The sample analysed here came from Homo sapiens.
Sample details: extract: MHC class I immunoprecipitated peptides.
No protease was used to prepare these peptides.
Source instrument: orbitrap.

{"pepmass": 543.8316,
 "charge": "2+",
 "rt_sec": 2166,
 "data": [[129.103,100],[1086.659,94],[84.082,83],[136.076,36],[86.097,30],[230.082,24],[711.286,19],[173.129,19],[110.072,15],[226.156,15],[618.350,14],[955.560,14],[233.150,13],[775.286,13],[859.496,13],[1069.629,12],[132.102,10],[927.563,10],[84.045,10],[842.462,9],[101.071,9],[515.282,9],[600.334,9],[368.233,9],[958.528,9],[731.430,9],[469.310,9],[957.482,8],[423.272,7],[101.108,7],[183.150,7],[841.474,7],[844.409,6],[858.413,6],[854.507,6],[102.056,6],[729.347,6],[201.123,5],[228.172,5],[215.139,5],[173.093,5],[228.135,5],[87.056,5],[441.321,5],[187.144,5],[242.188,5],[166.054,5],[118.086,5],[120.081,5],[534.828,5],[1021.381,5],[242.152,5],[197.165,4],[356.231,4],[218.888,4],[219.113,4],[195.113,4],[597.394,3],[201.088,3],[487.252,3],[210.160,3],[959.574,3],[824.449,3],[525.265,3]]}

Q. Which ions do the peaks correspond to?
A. y1 +I at 132.10, y2 +T at 233.15, y5 +KQE at 618.35, y6 +I at 731.43, y7 +Q at 859.50, b2 +KV at 228.17, b3 +Q at 356.23, b4 +I at 469.31, b7 +KQE at 854.51, b8 +T at 955.56, y2-H2O at 215.14, y5-H2O at 600.33, y7-H2O at 841.47, y7-NH3 at 842.46, b2-H2O at 210.16, b4-H2O++ at 226.16, a1 at 101.11, a4 at 441.32, a8 at 927.56, p-H2O++ at 534.83, p at 1086.66, internal KQET at 487.25, E-H2O immonium at 84.05, K-NH3 immonium at 84.08, L/I immonium at 86.10, Q immonium at 101.07, E immonium at 102.06

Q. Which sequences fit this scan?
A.
1) KVQIKQETI	near certain, 99%

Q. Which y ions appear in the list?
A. y1, y2, y5, y6 and y7.